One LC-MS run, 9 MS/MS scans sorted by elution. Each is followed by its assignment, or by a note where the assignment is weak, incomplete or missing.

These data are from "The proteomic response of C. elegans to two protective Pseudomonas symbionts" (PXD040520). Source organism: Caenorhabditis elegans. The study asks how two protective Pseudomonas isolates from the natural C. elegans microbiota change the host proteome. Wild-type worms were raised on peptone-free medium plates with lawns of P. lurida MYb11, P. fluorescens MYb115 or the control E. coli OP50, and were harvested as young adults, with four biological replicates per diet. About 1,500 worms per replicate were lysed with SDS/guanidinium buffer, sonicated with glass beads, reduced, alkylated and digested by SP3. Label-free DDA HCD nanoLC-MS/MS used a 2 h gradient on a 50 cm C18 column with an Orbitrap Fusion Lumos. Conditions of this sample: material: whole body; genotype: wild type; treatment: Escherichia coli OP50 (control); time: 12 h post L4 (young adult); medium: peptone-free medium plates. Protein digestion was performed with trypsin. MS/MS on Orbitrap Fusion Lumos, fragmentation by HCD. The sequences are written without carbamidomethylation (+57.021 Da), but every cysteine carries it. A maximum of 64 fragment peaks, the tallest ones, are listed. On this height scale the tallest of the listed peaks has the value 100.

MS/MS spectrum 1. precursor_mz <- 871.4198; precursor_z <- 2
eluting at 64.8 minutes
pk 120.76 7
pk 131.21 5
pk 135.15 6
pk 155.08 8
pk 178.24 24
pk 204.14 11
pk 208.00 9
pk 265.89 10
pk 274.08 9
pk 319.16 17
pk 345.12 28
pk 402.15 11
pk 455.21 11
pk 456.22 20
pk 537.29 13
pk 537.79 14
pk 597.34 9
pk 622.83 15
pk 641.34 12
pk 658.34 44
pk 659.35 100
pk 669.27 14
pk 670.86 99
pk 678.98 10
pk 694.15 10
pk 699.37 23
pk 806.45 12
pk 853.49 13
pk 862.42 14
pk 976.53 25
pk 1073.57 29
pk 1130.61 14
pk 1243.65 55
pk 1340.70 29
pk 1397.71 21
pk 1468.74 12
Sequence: CP(+15.99)AGPP(+15.99)GPP(+15.99)GPP(+15.99)GPLGPR (prob. 0.30)
Measured neutral mass: 1740.825 Da
Peak annotations:
mz,ion
806.45,y8
976.53,y10
1073.57,y11
537.29,y11++
1130.61,y12
1243.65,y13
1340.70,y14
670.86,y14++
1397.71,y15
699.37,y15++
1468.74,y16
274.08,b2
345.12,b3
402.15,b4
669.27,b7
862.42,precursor-H2O++
155.08,internal-GP

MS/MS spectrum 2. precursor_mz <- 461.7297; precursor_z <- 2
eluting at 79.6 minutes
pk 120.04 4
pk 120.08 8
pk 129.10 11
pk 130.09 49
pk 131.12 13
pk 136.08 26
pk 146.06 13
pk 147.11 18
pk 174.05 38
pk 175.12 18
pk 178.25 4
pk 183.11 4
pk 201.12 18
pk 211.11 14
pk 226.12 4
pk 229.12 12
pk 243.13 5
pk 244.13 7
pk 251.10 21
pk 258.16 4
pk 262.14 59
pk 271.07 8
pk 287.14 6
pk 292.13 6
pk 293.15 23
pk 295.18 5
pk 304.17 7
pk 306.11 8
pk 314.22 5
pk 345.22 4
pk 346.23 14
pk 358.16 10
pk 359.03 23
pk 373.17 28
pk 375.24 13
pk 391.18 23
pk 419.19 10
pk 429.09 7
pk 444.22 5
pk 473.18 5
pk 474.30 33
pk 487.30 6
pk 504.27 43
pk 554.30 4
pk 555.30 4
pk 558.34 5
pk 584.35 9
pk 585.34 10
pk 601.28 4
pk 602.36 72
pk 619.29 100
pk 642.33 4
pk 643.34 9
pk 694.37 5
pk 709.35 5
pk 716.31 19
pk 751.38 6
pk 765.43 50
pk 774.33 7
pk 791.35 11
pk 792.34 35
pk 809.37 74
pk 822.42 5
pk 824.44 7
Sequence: IW(+3.99)DLEDK (prob. 0.90)
Mods: oxidation to kynurenine on W2; Molecular formula: C41H63N9O15; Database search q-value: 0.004; Measured neutral mass: 921.445 Da; Residues the ladder does not order: none
Peak annotations:
mz,ion
147.11,y1
262.14,y2
391.18,y3
504.27,y4
619.29,y5
809.37,y6
304.17,b2
419.19,b3
129.10,y1-H2O
130.09,y1-NH3
244.13,y2-H2O
373.17,y3-H2O
601.28,y5-H2O
791.35,y6-H2O
792.34,y6-NH3
201.12,internal-DL-CO
229.12,internal-DL
243.13,internal-LE
306.11,internal-W(+3.99)D
358.16,internal-DLE

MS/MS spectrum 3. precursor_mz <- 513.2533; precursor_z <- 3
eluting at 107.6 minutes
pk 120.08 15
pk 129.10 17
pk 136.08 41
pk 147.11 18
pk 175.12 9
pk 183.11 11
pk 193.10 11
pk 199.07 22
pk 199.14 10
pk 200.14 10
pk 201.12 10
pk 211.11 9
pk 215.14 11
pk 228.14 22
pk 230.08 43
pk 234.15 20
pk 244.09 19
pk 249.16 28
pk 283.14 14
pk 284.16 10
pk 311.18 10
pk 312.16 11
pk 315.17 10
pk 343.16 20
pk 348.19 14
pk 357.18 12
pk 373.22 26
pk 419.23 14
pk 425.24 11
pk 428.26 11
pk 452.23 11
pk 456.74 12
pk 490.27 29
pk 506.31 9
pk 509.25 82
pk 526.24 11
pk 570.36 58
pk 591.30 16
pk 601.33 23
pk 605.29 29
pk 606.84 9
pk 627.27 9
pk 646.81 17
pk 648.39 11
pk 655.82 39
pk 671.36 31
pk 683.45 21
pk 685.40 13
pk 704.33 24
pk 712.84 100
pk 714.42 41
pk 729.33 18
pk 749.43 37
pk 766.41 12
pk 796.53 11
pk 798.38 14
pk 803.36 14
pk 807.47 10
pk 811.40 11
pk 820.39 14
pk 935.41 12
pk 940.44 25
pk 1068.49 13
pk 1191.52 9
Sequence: INELQEALDAANSK plus a sodium ion in place of a proton (+21.982 Da), site not determined (prob. 0.90)
Measured neutral mass: 1536.738 Da
Peak annotations:
mz,ion
147.11,y1
234.15,y2
348.19,y3
419.23,y4
490.27,y5
627.27,y6
811.40,y8
940.44,y9
1068.49,y10
591.30,y11++
655.82,y12++
712.84,y13++
228.14,b2
357.18,b3
129.10,y1-H2O
526.24,y10-NH3++
646.81,y12-H2O++
704.33,y13-NH3++
211.11,b2-NH3
200.14,a2

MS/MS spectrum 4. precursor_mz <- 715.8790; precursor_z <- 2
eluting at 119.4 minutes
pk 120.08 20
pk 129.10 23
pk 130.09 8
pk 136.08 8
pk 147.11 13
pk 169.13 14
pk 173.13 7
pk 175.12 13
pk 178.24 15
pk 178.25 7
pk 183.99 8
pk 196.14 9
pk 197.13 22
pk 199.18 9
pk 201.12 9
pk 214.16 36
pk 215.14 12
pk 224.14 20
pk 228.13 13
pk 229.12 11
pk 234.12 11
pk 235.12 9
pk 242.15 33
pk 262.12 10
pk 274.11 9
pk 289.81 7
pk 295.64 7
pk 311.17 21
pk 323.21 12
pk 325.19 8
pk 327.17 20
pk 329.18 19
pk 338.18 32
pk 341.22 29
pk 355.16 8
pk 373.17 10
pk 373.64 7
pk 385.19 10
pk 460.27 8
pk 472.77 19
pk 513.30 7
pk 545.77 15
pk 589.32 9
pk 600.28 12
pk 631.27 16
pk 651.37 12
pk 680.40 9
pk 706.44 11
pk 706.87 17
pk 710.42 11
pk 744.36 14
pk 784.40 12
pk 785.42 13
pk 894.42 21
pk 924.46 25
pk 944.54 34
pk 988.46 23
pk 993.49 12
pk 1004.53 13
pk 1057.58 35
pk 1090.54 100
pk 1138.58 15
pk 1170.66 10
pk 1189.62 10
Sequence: QLVPVW(+3.99)DELAEK (prob. 0.85)
Mods: oxidation to kynurenine on W6; Molecular formula: C65H103N15O21; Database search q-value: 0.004; Measured neutral mass: 1429.743 Da; Residues the ladder does not order: Q1-L2, W6-D7, L9-E11
Peak annotations:
mz,ion
147.11,y1
460.27,y4
589.32,y5
894.42,y7
993.49,y8
1090.54,y9
545.77,y9++
1189.62,y10
242.15,b2
341.22,b3
129.10,y1-H2O
130.09,y1-NH3
329.18,y3-H2O
224.14,b2-H2O
323.21,b3-H2O
1138.58,b10-NH3
214.16,a2
706.87,precursor-H2O++
744.36,internal-PVW(+3.99)DEL

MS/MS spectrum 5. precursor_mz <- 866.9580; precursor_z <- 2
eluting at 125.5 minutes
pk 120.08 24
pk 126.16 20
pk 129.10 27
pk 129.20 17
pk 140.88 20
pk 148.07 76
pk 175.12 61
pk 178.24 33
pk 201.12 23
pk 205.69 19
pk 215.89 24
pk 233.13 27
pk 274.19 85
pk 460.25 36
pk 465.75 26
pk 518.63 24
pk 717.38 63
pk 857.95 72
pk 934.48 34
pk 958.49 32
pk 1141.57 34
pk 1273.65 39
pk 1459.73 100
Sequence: not identified
Measured neutral mass: 1731.901 Da

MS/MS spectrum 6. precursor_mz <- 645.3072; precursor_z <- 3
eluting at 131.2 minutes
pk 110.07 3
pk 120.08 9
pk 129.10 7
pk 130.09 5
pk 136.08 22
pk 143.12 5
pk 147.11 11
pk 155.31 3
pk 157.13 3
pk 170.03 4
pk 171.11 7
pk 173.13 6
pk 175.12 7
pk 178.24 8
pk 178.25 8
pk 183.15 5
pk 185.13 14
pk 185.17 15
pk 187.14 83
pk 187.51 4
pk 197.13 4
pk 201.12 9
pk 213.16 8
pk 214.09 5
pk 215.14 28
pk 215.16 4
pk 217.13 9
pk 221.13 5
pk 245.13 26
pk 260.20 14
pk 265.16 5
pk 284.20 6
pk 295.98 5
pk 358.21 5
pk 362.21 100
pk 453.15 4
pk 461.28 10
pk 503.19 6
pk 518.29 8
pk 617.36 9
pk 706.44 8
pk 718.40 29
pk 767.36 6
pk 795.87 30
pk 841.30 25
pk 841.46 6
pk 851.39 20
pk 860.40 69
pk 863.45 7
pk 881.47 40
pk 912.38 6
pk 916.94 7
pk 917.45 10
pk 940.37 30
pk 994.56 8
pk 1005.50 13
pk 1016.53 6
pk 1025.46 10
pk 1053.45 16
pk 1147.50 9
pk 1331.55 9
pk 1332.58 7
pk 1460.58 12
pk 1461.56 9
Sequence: TLEGECEVLYTVEEIK plus a sodium ion in place of a proton (+21.982 Da), site not determined (prob. 0.90)
Measured neutral mass: 1932.900 Da
Peak annotations:
mz,ion
147.11,y1
260.20,y2
518.29,y4
617.36,y5
718.40,y6
881.47,y7
994.56,y8
767.36,y12++
795.87,y13++
860.40,y14++
916.94,y15++
215.14,b2
841.30,b7
940.37,b8
1053.45,b9
129.10,y1-H2O
130.09,y1-NH3
863.45,y7-H2O
851.39,y14-H2O++
197.13,b2-H2O
187.14,a2
912.38,a8
1025.46,a9
173.13,internal-TV-CO
185.17,internal-VL-CO
201.12,internal-TV
213.16,internal-VL
136.08,immonium Y
917.45,y15++ 13C

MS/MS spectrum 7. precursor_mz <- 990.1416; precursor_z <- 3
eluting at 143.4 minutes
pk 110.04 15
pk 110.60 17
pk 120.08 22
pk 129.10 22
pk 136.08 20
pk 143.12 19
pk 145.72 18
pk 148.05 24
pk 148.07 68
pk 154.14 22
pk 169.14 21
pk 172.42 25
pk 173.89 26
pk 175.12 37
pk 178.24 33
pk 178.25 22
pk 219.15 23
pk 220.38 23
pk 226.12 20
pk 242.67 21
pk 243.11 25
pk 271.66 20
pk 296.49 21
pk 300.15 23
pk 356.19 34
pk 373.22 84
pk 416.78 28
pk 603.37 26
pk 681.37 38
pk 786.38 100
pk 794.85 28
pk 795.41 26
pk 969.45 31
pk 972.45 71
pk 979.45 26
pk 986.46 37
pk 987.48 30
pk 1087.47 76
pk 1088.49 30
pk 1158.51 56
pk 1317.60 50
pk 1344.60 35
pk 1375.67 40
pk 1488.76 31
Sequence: GQGINPDLLNQPITYWAN(+0.98)GEPSNDPTR (prob. 0.90)
Mods: deamidation on N18; Molecular formula: C129H194N36O45; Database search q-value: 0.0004; Measured neutral mass: 2967.403 Da; Residues the ladder does not order: G1-G3, N5-L8, L9-Y15, G19-E20, P21-D24, P25-T26
Peak annotations:
mz,ion
175.12,y1
373.22,y3
786.38,y7
972.45,y9
1087.47,y10
1158.51,y11
1344.60,y12
243.11,b3
356.19,b4
795.41,b8
136.08,immonium Y

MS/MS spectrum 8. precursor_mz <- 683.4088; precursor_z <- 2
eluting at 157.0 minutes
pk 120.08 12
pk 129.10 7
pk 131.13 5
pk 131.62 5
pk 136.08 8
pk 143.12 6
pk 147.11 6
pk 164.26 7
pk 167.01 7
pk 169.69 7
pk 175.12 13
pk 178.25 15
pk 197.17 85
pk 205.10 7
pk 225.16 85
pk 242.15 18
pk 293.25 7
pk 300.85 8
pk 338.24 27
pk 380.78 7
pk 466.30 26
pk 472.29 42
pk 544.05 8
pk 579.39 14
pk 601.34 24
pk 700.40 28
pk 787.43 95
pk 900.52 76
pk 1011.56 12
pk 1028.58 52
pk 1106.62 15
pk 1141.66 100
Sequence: (+26.02)-VVLQLSVEPLSR (prob. 0.85)
Mods: an acetaldehyde adduct on the N-terminus; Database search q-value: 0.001; Measured neutral mass: 1364.803 Da; Residues the ladder does not order: V1-V2, P9-S11
Peak annotations:
mz,ion
175.12,y1
472.29,y4
601.34,y5
700.40,y6
787.43,y7
900.52,y8
1028.58,y9
1141.66,y10
225.16,b2
338.24,b3
466.30,b4
579.39,b5
1011.56,y9-NH3
197.17,a2
242.15,internal-LQ

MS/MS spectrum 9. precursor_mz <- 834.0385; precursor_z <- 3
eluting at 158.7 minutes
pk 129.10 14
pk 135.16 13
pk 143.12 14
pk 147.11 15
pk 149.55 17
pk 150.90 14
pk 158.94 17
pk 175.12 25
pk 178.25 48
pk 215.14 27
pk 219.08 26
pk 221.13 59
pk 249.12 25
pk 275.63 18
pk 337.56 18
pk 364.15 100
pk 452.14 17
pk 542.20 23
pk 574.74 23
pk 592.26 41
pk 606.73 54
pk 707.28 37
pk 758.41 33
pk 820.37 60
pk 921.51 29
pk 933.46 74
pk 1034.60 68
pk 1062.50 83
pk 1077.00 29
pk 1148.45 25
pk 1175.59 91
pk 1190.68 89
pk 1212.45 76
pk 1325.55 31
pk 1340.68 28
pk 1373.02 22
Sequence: M(+15.99)AENENLENEILEILDNDSEK, carrying a sodium ion in place of a proton (+21.982 Da) at an undetermined site (prob. 0.90)
Measured neutral mass: 2499.094 Da
Peak annotations:
mz,ion
147.11,y1
592.26,y5
707.28,y6
820.37,y7
933.46,y8
1062.50,y9
1175.59,y10
1077.00,y18++
219.08,b2
1212.45,b10
1325.55,b11
129.10,y1-H2O
1148.45,b10-CH4SO